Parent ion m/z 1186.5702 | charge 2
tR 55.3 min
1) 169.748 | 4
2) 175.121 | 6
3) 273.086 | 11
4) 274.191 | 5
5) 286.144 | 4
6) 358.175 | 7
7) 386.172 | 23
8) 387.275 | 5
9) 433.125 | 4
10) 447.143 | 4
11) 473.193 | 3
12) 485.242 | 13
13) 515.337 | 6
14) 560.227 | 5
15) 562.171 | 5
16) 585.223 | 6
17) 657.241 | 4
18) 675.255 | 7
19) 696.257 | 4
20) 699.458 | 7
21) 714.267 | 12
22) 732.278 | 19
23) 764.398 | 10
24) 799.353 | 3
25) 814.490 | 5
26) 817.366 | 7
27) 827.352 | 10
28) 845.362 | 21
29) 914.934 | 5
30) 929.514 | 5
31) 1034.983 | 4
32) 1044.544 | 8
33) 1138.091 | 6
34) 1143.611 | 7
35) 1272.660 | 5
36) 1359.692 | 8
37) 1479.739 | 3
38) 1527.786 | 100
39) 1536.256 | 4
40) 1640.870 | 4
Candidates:
- GIDSN(deam)DEIPASEVDDDALQIVR: 95%
Molecular formula: C98H158N26O42
Theoretical neutral mass: 2371.1027 Da
Error: +9.8 ppm
Bond coverage: 14 of 21
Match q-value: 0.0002
Residues the ladder does not order: G1-D3, S4-E7, P9-A10, A17-L18
Fragment ions:
  175.12 y1
  274.19 y2
  387.28 y3
  515.34 y4
  699.46 y6
  814.49 y7
  929.51 y8
  1044.54 y9
  1143.61 y10
  1272.66 y11
  1359.69 y12
  1527.79 y14
  764.40 y14^2+
  1640.87 y15
  286.14 b3
  732.28 b7
  845.36 b8
  585.22 b6-H2O
  714.27 b7-H2O
  827.35 b8-H2O
  817.37 a8
  433.13 int. DSN(deam)D
  447.14 int. SN(deam)DE
  473.19 int. N(deam)DEI

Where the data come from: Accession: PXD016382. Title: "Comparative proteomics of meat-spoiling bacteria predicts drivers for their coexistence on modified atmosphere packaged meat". The sample: material: bacterial cells; medium: meat simulation medium; time: exponential growth phase. The proteins underwent trypsin digestion. Fragmentation by HCD; spectra measured on Q Exactive HF-X.